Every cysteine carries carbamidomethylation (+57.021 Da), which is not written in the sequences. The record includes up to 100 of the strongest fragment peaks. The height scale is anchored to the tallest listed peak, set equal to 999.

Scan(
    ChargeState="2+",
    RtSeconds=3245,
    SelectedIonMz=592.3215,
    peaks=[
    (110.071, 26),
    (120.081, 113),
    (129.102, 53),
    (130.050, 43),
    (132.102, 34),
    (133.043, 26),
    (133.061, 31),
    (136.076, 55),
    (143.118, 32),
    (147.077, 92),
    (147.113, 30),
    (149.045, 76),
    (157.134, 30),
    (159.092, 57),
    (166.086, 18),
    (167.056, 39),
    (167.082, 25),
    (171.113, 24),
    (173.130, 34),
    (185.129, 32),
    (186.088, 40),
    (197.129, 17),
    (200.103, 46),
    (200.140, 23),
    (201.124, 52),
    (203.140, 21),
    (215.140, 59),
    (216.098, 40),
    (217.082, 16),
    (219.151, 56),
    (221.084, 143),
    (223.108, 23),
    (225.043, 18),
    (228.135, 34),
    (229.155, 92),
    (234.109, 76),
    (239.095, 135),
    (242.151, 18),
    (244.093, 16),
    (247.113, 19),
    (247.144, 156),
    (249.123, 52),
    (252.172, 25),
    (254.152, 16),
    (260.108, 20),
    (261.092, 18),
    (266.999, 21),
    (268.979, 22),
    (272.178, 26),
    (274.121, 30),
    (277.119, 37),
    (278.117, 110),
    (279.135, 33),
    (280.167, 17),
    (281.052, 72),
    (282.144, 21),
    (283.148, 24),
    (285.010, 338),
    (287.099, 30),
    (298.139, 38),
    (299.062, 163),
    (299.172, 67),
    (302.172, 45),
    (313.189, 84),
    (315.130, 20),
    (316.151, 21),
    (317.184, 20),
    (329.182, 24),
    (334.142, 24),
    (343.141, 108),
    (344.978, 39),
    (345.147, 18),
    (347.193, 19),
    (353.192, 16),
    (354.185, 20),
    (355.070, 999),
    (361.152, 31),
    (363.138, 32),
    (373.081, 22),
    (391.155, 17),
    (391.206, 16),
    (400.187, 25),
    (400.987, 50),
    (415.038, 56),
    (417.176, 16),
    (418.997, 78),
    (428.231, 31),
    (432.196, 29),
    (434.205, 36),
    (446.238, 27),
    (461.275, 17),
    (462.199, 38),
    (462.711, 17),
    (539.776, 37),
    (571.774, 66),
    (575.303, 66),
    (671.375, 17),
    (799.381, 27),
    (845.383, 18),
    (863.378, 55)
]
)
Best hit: unknown
Neutral mass: 1182.628 Da

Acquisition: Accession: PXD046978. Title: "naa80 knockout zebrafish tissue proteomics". The biological source of the sample is Danio rerio. Recorded for this sample: material: gut; genotype: wild type. Proteins were subjected to digestion with trypsin. Acquired on Orbitrap Exploris 480 with HCD.